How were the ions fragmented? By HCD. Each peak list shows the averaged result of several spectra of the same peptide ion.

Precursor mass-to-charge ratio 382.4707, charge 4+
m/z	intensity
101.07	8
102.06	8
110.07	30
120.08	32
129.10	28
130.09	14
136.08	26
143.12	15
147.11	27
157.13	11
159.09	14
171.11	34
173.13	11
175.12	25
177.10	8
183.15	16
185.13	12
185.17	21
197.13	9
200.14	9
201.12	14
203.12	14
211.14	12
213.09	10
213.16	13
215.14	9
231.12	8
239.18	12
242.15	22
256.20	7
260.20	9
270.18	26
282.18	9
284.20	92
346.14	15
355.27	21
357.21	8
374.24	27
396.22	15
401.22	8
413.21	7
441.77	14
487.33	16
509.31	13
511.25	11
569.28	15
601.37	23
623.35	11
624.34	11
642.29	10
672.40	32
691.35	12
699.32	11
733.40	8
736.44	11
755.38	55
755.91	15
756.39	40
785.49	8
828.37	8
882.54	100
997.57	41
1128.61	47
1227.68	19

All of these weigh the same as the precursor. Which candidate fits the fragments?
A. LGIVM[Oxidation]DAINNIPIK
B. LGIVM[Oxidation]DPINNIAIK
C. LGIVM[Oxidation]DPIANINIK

C = LGIVM[Oxidation]DPIANINIK.

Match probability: 0.99
Explained peaks:
mz,ion
129.10,y(1)-H2O
130.09,y(1)-NH3
143.12,a(2)
147.11,y(1)
171.11,b(2)
256.20,a(3)
260.20,y(2)
270.18,int GIV
282.18,int PIA
284.20,b(3)
357.21,y(3)-NH3
374.24,y(3)
396.22,int PIAN
413.21,int ANIN
441.77,y(8)²⁺
487.33,y(4)
509.31,int PIANI
601.37,y(5)
623.35,int PIANIN
672.40,y(6)
785.49,y(7)
882.54,y(8)
997.57,y(9)